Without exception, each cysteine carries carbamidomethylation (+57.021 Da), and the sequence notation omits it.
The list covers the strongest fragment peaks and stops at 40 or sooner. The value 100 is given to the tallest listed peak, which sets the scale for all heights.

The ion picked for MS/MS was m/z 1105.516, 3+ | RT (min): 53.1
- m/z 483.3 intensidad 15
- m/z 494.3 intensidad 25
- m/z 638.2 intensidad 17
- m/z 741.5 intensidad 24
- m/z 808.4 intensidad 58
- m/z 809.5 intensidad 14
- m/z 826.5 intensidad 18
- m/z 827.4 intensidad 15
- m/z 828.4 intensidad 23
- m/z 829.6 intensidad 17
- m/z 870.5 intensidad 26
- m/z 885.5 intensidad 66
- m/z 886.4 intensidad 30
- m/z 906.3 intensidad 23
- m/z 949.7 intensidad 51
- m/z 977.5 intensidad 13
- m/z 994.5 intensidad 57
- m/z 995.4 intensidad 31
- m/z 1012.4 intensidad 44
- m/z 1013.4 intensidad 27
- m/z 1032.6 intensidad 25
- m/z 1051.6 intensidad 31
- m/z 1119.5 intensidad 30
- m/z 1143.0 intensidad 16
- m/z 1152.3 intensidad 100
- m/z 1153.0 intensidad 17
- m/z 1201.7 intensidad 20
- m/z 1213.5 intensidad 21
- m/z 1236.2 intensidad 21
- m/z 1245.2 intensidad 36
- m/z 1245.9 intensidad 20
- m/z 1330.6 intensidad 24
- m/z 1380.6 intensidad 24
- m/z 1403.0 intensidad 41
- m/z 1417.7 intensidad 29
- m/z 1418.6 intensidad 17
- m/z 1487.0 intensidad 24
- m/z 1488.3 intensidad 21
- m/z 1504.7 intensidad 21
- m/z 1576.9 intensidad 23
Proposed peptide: GGGGLGLGSGLSVGGSGFSAGSSQGGM[+15.9949]SFGSGGGSGSSVK[+6.0201]
Reliability: fairly confident, 90%
Lower-ranked matches: none close
Intensity explained: 84%
Bond coverage: 16 of 39
Source protein: Keratin, type II cytoskeletal 5 (Krt5, Q922U2)
Residues the ladder does not order: G1-L5, G6-S9, G10-L11, G14-S16, G17-F18, G21-Q24, G25-M27, G32-S35, G36-K40
Matched peaks: 483.3 -> y5 | 494.3 -> b7-H2O | 638.2 -> b9-H2O | 741.5 -> y9 | 808.4 -> b11-H2O or b21-H2O++ | 826.5 -> b11 | 828.4 -> y10 | 870.5 -> y20++ | 885.5 -> y11 | 886.4 -> y11 isotope | 906.3 -> y21++ | 949.7 -> y22++ | 994.5 -> b13-H2O | 995.4 -> b13-H2O isotope | 1012.4 -> b13 | 1013.4 -> b13 isotope | 1032.6 -> y12 | 1051.6 -> y24++ | 1119.5 -> y13 | 1143.0 -> y27-H2O++ | 1152.3 -> y27++ | 1201.7 -> y28++ | 1213.5 -> b16 | 1236.2 -> y29-H2O++ | 1245.2 -> y29++ | 1330.6 -> y31++ | 1380.6 -> y16 | 1417.7 -> b18 | 1418.6 -> b18 isotope | 1487.0 -> y35++ | 1504.7 -> b19

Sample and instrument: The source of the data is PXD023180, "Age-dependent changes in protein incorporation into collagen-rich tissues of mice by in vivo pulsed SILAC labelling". Organism: Mus musculus. Recorded for this sample: treatment: pulsed SILAC heavy lysine diet. Proteins were cut into peptides with trypsin. Fragmentation: CID. Low-resolution MS/MS; allow 0.5 m/z on fragment masses.